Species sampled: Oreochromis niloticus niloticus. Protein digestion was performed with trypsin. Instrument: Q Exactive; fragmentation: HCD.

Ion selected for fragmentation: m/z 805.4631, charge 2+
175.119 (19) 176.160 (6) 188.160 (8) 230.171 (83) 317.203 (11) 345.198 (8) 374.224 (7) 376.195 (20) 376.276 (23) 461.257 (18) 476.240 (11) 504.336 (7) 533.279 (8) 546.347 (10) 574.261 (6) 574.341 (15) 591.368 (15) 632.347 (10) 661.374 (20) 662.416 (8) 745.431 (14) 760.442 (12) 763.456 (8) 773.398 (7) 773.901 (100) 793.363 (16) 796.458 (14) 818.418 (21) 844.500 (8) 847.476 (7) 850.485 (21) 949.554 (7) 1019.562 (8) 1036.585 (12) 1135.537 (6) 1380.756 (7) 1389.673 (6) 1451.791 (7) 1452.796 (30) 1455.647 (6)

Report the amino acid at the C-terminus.
K, lysine.

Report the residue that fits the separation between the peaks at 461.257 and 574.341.
Delta = 113.084; match: leucine or isoleucine (L/I) (residue mass 113.084).

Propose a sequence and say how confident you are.
- [TMT6plex]-SGSLSVSTASQK[TMT6plex]	99%

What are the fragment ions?
ion	m/z
intact tag	230.171
b1	317.203
b2	374.224
y1	376.276
b3	461.257
y2	504.336
a4	546.347
b4	574.341
y3	591.368
b5	661.374
b6	760.442
y5	763.456
p-H2O++	796.458
b7	847.476
y6	850.485
y7	949.554
b9	1019.562
y8	1036.585

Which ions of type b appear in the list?
b1, b2, b3, b4, b5, b6, b7 and b9.

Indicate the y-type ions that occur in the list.
y1, y2, y3, y5, y6, y7 and y8.

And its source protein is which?
Ependymin (LOC100699761, I3KPN7), residues 45 to 56.

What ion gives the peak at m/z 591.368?
Ion y3 is the peak at m/z 591.368: the last 3 residues (SQK), charge 1+.